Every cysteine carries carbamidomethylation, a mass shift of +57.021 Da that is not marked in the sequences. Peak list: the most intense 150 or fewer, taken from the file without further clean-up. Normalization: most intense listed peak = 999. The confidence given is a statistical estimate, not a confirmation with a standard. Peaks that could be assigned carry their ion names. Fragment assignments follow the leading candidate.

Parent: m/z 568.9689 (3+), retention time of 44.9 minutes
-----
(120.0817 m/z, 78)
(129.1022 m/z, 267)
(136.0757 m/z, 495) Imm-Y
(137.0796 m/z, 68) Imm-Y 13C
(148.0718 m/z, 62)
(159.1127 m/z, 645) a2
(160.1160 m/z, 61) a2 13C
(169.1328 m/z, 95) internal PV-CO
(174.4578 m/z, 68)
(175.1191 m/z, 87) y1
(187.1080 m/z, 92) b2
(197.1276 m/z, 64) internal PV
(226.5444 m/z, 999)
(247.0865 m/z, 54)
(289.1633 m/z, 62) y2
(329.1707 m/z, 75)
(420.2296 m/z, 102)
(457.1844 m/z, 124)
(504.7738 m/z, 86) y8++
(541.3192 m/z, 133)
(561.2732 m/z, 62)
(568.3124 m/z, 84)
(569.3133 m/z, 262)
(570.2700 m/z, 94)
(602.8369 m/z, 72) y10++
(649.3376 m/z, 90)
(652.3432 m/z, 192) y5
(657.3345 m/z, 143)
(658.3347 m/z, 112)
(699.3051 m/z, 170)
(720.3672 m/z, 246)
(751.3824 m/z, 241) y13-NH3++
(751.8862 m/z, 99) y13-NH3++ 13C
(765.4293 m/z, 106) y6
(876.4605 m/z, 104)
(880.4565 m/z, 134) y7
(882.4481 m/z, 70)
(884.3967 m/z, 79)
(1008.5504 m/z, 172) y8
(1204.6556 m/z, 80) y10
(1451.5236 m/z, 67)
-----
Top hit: SVQGEPVKDLSYLNR - 0.99
Modified residues: none
Chemical formula: C74H121N21O25
Mass error: +0.4 ppm
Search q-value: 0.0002
Observed mass: 1703.885 Da

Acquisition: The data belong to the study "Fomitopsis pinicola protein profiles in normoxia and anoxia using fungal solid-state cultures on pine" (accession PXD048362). Sampled organism(s): Fomitopsis pinicola. Protease used: trypsin. Spectra were acquired on Orbitrap Exploris 480.